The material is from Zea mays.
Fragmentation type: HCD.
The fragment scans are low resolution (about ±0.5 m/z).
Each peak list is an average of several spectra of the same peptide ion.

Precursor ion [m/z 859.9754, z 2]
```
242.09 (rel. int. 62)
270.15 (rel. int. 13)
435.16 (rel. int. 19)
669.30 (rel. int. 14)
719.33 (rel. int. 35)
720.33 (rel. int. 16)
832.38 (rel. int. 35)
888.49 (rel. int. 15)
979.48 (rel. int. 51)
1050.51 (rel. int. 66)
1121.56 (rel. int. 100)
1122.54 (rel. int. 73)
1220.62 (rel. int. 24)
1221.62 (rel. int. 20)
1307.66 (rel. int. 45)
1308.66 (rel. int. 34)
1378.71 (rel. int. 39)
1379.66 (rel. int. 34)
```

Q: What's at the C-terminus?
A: Arginine (R)

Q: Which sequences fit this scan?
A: AAVVASVAAFLESAGLSR, 0.99

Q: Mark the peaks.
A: 242.09 b3; 669.30 b8; 719.33 y7; 720.33 y7 M+1; 832.38 y8; 979.48 y9; 1050.51 y10; 1121.56 y11; 1122.54 y11 M+1; 1220.62 y12; 1221.62 y12 M+1; 1307.66 y13; 1308.66 y13 M+1; 1378.71 y14; 1379.66 y14 M+1

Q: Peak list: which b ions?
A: b3 and b8.

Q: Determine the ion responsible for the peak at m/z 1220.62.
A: m/z: 1220.62 | Ion: y12 | Description: the last 12 residues (VAAFLESAGLSR), charge 1+